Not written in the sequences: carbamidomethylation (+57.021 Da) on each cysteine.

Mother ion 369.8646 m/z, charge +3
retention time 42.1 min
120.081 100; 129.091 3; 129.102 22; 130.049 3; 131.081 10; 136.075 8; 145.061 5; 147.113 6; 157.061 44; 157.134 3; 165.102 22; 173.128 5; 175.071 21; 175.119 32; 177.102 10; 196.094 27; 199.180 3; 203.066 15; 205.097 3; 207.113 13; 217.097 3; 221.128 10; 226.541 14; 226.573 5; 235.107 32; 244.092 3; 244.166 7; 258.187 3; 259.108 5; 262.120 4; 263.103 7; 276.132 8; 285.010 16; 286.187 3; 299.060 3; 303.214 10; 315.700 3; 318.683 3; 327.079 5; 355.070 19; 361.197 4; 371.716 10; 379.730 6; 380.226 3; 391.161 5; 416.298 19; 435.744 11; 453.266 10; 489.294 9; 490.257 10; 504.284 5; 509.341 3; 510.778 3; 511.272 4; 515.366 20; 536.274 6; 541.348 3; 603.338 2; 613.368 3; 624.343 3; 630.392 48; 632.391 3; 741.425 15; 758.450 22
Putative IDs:
1) SDFQDVLKR - near certain, 99%
Calculated mass: 1106.5720 Da | Error: -0.0 ppm | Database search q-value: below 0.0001 | Protein: Hydrolase, TatD family (Ferpe_1003, H9UC69) | Position in protein: 24-32 | Organism: Fervidobacterium pennivorans
Explained peaks:
- imm F, 120.081
- a2, 175.071
- y1, 175.119
- b2, 203.066
- internal DF-CO, 235.107
- internal QD, 244.092
- y4++, 258.187
- internal DF, 263.103
- internal FQ, 276.132
- y2-NH3, 286.187
- y2, 303.214
- y5++, 315.700
- y6++, 379.730
- internal DFQ, 391.161
- y3, 416.298
- y7++, 453.266
- y8++, 510.778
- y4, 515.366
- y5-NH3, 613.368
- y5, 630.392
- y6-NH3, 741.425
- y6, 758.450

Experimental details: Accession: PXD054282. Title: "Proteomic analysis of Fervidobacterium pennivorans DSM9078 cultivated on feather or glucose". The sample was sourced from Fervidobacterium pennivorans DSM 9078. Conditions of this sample: strain: DSM 9078; genome: CP003260. Proteolysis: trypsin. MS instrument: Orbitrap Exploris 480.